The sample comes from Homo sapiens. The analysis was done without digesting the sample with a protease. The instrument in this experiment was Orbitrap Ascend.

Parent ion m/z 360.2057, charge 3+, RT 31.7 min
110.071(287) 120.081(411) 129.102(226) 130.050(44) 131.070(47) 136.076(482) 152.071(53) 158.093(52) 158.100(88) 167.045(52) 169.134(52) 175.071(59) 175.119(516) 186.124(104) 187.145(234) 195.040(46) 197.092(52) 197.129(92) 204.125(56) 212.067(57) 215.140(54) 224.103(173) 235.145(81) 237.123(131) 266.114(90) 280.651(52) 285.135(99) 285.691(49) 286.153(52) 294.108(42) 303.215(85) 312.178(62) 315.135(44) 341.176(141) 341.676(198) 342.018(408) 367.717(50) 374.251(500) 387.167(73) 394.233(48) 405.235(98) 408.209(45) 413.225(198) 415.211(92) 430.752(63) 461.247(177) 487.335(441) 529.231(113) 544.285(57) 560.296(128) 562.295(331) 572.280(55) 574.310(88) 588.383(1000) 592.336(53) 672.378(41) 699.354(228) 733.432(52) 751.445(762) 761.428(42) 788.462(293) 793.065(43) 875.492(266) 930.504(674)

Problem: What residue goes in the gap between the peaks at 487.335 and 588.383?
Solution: The gap amounts to 101.048; the matching residue is threonine (T) at residue mass 101.048.

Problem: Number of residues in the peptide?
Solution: Length: 9 residues.

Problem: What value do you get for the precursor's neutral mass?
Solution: First m/z − 1.00728, then × 3: 1077.595 Da.

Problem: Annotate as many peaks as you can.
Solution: [(175.119, "y1 +R"), (303.215, "y2 +K"), (374.251, "y3 +A"), (487.335, "y4 +I"), (588.383, "y5 +T"), (751.445, "y6 +Y"), (158.093, "y1-NH3"), (285.691, "y5-H2O 2+"), (733.432, "y6-H2O"), (367.717, "y6-NH3 2+"), (212.067, "b2-NH3"), (136.076, "immonium Y")]

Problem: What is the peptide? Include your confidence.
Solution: NNVYTIAKR - 0.99

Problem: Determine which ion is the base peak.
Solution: m/z 588.383 is y5: the last 5 residues (TIAKR), charge 1+.

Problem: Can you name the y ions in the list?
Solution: y1, y2, y3, y4, y5 and y6.

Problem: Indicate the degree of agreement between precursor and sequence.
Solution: +2.0 ppm, based on a calculated m/z of 360.2050.

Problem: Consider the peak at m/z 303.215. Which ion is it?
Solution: The ion y2 gives the peak at m/z 303.215; it corresponds to the last 2 residues (KR), charge 1+.